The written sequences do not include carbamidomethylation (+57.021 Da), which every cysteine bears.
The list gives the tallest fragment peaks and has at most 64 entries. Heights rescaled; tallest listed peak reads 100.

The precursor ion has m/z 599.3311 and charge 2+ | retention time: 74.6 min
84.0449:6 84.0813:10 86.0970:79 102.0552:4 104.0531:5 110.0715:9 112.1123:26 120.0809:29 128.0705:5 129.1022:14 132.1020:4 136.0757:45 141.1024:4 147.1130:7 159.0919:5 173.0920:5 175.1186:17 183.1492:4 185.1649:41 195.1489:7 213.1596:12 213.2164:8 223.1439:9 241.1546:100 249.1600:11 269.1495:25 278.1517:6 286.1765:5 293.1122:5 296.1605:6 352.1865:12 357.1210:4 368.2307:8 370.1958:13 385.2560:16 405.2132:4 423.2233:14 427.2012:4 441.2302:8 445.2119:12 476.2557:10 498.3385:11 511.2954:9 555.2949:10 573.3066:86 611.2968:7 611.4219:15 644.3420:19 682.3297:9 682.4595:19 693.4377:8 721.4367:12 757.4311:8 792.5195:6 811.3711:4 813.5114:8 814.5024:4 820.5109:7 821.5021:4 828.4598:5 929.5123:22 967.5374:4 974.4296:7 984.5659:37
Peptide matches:
1. [Delta:H(2)C(2)]-EITALAPPTMK (0.85)
Cleavages seen: 8 of 10
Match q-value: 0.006
Neutral mass: 1196.648 Da
Order not fixed by the main ion series: E1-I2, P8-T9
What each peak is:
imm. E-H2O: 84.0449
imm. K-NH3: 84.0813
imm. L/I: 86.0970
imm. E: 102.0552
imm. M: 104.0531
a1: 128.0705
y1-H2O: 129.1022
y1: 147.1130
internal-TA: 173.0920
a2: 241.1546
b2: 269.1495
y2: 278.1517
internal-ITA: 286.1765
internal-PPT: 296.1605
b3-H2O: 352.1865
b3: 370.1958
b4-H2O: 423.2233
internal-PPTM: 427.2012
b4: 441.2302
y4: 476.2557
y5-H2O: 555.2949
y5: 573.3066
y6: 644.3420
y7: 757.4311
y8: 828.4598
y9: 929.5123

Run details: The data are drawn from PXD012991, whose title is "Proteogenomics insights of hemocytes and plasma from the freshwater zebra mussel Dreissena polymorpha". Origin (species): Dreissena polymorpha. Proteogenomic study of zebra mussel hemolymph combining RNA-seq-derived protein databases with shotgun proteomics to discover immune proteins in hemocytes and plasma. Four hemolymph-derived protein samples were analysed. Digested with trypsin. The instrument in this experiment was Q Exactive.